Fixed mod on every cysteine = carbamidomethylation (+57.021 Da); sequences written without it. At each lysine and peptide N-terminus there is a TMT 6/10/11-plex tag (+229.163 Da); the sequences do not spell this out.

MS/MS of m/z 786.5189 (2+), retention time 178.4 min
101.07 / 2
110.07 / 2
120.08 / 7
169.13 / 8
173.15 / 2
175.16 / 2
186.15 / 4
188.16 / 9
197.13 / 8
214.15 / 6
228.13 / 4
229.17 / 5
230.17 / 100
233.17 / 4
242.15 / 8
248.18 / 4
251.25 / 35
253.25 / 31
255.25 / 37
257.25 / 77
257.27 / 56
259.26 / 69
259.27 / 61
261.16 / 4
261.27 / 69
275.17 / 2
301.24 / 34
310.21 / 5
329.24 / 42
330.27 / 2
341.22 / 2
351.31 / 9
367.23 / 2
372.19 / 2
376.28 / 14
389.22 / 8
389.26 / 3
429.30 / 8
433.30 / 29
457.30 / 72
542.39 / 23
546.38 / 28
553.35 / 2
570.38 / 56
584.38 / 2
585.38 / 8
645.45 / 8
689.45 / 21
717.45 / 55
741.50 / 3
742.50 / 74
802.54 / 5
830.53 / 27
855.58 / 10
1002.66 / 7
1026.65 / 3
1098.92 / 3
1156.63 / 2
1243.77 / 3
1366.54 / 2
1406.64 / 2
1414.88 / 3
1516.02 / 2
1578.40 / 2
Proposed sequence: VQLFLPVLGK
Certainty: confident, 99%
Molecular formula: C71[13C]8H132N14[15N]2O16
Calculated mass: 1571.0216 Da
Error: +1.0 ppm
Intensity explained: 57%
Bond coverage: 9 of 9
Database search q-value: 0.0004
Protein's organism: Mytilus galloprovincialis
Neutral mass: 1571.023 Da
Annotation:
* 230.17 = tag ion
* 742.50 = y5
* 457.30 = b2
* 570.38 = b3
* 717.45 = b4
* 329.24 = b1
* 301.24 = a1
* 433.30 = y2
* 546.38 = y3
* 830.53 = b5
* 542.39 = a3
* 689.45 = a4
* 376.28 = y1
* 855.58 = y6
* 197.13 = internal-PV
* 389.22 = internal-QLF
* 242.15 = internal-QL
* 429.30 = a2
* 169.13 = internal-PV-28
* 645.45 = y4
* 120.08 = immonium F
* 1002.66 = y7
* 214.15 = internal-QL-28
* 802.54 = a5
* 310.21 = internal-LPV
* 233.17 = internal-LF-28
* 261.16 = internal-LF
* 1026.65 = b7
* 101.07 = immonium Q
* 367.23 = internal-PVLG

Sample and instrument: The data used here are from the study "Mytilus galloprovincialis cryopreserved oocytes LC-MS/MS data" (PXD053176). Taxon: Mytilus galloprovincialis. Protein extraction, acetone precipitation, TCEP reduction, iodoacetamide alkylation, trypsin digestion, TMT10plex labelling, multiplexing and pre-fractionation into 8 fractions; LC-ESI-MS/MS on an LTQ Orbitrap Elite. Experimental condition: material: oocytes; multiplexed conditions: seawater control, DMSO 1.5 M, ethylene glycol 1.5 M, each cryoprotectant with flash freezing or monitored slow freezing; fraction: 8. Proteolysis was carried out with trypsin. What were the spectra measured on? LTQ Orbitrap Elite.